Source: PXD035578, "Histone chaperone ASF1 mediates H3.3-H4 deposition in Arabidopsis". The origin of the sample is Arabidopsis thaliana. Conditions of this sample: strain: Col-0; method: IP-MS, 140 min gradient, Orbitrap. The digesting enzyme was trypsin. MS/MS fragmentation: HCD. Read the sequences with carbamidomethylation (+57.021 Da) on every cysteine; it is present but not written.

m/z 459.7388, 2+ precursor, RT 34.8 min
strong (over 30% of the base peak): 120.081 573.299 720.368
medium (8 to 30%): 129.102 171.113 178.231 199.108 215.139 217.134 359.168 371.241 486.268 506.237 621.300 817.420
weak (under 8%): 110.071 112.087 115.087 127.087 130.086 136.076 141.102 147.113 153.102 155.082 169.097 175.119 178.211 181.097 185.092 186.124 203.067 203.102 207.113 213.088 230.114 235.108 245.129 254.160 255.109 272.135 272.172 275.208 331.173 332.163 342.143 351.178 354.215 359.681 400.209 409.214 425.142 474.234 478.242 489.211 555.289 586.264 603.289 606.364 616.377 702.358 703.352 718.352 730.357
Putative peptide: TPFSDRPV [very high]
Mods: none
Elemental formula: C41H63N11O13
Error: +2.6 ppm
Share of listed intensity explained: 75%
Peptide ends: one end was not made by the enzyme
Residues the ladder does not order: P7-V8
Peak annotations: 215.139: y2+, 371.241: y3+, 486.268: y4+, 573.299: y5+, 720.368: y6+, 817.420: y7+, 409.214: y7++, 199.108: b2+, 354.215: y3-NH3+, 555.289: y5-H2O+, 702.358: y6-H2O+, 400.209: y7-H2O++, 181.097: b2-H2O+, 171.113: a2+, 203.067: int SD, 207.113: int FS-CO, 217.134: int PF-CO, 235.108: int FS, 245.129: int PF, 254.160: int RP, 272.135: int DR, 332.163: int PFS, 359.168: int SDR, 506.237: int FSDR, 603.289: int PFSDR, 112.087: R-NH3 immonium, 120.081: F immonium